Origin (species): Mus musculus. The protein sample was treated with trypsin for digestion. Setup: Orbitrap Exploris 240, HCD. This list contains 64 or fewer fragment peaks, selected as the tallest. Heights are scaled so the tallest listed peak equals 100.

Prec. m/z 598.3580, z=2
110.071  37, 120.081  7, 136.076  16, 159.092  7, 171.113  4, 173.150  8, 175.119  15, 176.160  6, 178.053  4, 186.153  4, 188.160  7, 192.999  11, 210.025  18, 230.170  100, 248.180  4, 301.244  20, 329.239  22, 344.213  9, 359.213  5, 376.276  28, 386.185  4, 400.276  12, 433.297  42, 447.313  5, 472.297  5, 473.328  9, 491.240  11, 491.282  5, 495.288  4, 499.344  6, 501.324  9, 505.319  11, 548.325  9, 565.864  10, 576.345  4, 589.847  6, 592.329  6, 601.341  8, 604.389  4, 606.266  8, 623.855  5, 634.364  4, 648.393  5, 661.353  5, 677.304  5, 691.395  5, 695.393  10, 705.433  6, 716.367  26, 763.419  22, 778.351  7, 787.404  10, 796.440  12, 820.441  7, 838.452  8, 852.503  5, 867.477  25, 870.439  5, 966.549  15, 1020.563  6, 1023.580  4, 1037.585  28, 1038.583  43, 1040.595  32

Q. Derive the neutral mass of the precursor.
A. 1194.701 Da; that is (m/z − 1.00728) times 2.

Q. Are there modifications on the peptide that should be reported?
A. Yes, this peptide carries a TMT 6/10/11-plex tag on the N-terminus, deamidation on N5 and a TMT 6/10/11-plex tag on K7.

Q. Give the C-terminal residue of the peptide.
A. K = lysine.

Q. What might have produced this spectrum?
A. (tmt)-VATFN(deam)GK(tmt) (confidence 0.99)

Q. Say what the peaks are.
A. 120.081 [Imm-F]; 230.170 [intact tag]; 301.244 [a1]; 329.239 [b1]; 376.276 [y1]; 400.276 [b2]; 433.297 [y2]; 473.328 [a3]; 501.324 [b3]; 548.325 [y3]; 589.847 [p-NH3^2]; 648.393 [b4]; 695.393 [y4]; 763.419 [b5]; 796.440 [y5]; 820.441 [b6]; 867.477 [y6]

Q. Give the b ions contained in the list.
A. b1, b2, b3, b4, b5 and b6.

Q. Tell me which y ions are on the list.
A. y1, y2, y3, y4, y5 and y6.

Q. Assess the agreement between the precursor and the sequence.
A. Compared with the calculated m/z (598.3580), the error amounts to 0.0 ppm.

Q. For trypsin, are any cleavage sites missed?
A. Count: 0.